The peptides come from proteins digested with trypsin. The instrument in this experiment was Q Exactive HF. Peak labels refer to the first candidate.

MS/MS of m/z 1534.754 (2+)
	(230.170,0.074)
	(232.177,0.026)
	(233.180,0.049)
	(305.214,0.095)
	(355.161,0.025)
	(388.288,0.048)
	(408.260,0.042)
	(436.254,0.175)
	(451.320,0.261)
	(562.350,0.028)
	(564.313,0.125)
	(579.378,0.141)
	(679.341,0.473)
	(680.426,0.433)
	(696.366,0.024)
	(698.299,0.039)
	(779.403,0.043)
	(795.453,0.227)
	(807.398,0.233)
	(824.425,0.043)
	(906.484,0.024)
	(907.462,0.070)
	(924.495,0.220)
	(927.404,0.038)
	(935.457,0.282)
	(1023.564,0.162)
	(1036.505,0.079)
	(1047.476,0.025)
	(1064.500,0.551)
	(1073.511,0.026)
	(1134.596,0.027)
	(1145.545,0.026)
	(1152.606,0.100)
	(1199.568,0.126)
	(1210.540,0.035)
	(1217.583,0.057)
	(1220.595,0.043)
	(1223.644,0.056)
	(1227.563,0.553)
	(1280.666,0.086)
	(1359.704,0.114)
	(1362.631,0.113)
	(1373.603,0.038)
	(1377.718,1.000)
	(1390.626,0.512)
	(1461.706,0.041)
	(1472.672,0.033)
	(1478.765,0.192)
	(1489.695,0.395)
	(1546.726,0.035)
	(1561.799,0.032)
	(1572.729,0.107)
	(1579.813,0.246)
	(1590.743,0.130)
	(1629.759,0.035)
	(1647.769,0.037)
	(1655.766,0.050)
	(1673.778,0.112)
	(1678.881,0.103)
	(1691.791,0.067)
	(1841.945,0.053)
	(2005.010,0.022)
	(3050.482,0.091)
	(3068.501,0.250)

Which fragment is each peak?
451.32 y(1) +K[+304.2071], 579.38 y(2) +Q, 680.43 y(3) +T, 795.45 y(4) +D, 924.50 y(5) +E, 1023.56 y(6) +V, 1152.61 y(7) +E, 1223.64 y(8) +A, 1280.67 y(9) +G, 1377.72 y(10) +P, 1478.77 y(11) +T, 1579.81 y(12) +T, 1678.88 y(13) +V, 1841.95 y(14) +Y, 2005.01 y(15) +Y, 436.25 b(1) +[+304.2071]-M, 564.31 b(2) +Q, 679.34 b(3) +D, 807.40 b(4) +Q, 935.46 b(5) +Q, 1064.50 b(6) +E, 1227.56 b(7) +Y, 1390.63 b(8) +Y, 1489.70 b(9) +V, 1590.74 b(10) +T, 1691.79 b(11) +T, 562.35 y(2)-NH3, 906.48 y(5)-H2O, 907.46 y(5)-NH3, 1134.60 y(7)-H2O, 1359.70 y(10)-H2O, 1561.80 y(12)-H2O, 1047.48 b(6)-NH3, 1210.54 b(7)-NH3, 1373.60 b(8)-NH3, 1472.67 b(9)-NH3, 1572.73 b(10)-H2O, 1673.78 b(11)-H2O, 408.26 a(1), 779.40 a(4), 1036.51 a(6), 1199.57 a(7), 1362.63 a(8), 1461.71 a(9), 3068.50 precursor, 355.16 PGAE internal, 305.21 intact tag

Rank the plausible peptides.
[+304.2071]-MQDQQEYYVTTPGAEVEDTQK[+304.2071] (99%)

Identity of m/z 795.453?
m/z 795.453 is labelled y(4), which refers to the last 4 residues (DTQK), charge 1+.

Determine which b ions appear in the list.
b1, b2, b3, b4, b5, b6, b7, b8, b9, b10 and b11.

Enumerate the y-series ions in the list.
y1, y2, y3, y4, y5, y6, y7, y8, y9, y10, y11, y12, y13, y14 and y15.

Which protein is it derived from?
Ankyrin 2 (Ank2, F1M5N3), residues 3710 to 3730; it is shared, with other genes numbering 1.